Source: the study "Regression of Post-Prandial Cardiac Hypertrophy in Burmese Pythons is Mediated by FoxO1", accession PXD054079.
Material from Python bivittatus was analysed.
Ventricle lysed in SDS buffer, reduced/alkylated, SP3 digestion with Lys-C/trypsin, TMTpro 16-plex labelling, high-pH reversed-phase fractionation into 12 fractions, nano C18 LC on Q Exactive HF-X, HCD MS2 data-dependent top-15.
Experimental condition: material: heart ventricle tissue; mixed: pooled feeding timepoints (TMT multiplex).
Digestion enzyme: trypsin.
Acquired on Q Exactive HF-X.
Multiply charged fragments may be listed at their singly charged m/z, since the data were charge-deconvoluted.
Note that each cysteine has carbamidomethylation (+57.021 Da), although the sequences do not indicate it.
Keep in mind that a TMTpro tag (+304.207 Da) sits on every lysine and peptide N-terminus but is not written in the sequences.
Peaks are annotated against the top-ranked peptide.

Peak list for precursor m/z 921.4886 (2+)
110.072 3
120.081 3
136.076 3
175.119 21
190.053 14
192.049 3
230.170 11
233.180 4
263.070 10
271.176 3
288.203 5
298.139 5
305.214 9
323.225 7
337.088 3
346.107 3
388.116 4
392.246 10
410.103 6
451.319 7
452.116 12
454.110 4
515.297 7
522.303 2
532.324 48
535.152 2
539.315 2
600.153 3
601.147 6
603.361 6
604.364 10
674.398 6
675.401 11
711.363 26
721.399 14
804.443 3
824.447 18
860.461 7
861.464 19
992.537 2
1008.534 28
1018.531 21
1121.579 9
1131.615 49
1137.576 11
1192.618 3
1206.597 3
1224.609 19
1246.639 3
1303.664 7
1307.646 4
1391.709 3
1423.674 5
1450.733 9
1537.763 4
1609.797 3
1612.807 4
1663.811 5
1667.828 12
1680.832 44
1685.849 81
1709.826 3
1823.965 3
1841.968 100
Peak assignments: 120.081 is imm. F, 136.076 is imm. Y, 175.119 is y1, 271.176 is y2-17, 288.203 is y2, 298.139 is internal PAE, 305.214 is cleaved tag, 392.246 is b1, 522.303 is y4, 539.315 is b2, 711.363 is b4, 721.399 is y6, 824.447 is b5, 992.537 is b7, 1018.531 is y9, 1121.579 is b8, 1131.615 is y10, 1192.618 is b9, 1246.639 is y11, 1303.664 is y12, 1391.709 is b11, 1450.733 is y13, 1841.968 is precursor
Candidate: SFGDLPAEAQAYIR
How sure: 0.99
Molecular formula: C77[13C]7H129N19[15N]2O25
Theoretical neutral mass: 1840.9644 Da
Precursor error: -1.0 ppm
Explained intensity: 42%
Taxon: Python bivittatus
Neutral mass: 1840.963 Da
Residues whose order the peaks leave open: P6-A7